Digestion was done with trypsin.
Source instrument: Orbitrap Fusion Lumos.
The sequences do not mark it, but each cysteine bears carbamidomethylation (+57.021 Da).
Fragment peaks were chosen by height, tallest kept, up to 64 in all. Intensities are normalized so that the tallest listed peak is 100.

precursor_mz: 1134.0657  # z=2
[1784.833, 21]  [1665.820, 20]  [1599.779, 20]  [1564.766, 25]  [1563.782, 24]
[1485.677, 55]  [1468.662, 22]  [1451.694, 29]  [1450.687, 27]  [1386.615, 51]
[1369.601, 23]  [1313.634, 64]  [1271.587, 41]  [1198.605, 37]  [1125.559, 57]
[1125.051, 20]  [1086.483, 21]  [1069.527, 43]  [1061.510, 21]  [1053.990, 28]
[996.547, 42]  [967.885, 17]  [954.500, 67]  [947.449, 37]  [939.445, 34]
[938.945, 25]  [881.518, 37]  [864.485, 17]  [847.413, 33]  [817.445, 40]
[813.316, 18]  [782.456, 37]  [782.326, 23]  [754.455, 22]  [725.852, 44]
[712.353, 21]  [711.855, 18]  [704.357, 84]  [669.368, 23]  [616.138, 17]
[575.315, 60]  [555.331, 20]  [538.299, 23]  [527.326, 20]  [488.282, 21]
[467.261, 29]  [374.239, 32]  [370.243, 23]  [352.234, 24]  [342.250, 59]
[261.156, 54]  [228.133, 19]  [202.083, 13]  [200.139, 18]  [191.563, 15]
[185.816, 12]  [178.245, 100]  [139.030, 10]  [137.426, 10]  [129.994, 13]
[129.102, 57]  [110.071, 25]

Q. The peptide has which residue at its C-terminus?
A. K = lysine.

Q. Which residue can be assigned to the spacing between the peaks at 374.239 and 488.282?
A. Taking the difference yields 114.043, in agreement with asparagine (N), residue mass 114.043.

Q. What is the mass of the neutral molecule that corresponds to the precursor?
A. 2266.117 Da, the result of (m/z minus 1.00728) times 2.

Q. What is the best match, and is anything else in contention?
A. KAGINANLVDSDDHIESNINK - almost certain

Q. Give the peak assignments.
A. 110.071 = Imm-H; 129.102 = y1-H2O; 200.139 = b2; 202.083 = internal-SN; 228.133 = internal-IN; 261.156 = y2; 342.250 = a4; 352.234 = b4-H2O; 370.243 = b4; 374.239 = y3; 467.261 = b5-NH3; 488.282 = y4; 538.299 = b6-NH3; 575.315 = y5; 669.368 = b7; 704.357 = y6; 725.852 = b14(2+); 754.455 = a8; 782.456 = b8; 817.445 = y7; 864.485 = b9-NH3; 881.518 = b9; 938.945 = b18-NH3(2+); 939.445 = b18-NH3(2+)+i; 947.449 = b18(2+); 954.500 = y8; 996.547 = b10; 1061.510 = y20-NH3(2+); 1069.527 = y9; 1125.051 = precursor-H2O(2+); 1125.559 = precursor-NH3(2+); 1198.605 = b12; 1271.587 = y11; 1313.634 = b13; 1386.615 = y12; 1450.687 = b14; 1451.694 = b14+i; 1468.662 = y13-NH3; 1485.677 = y13; 1563.782 = b15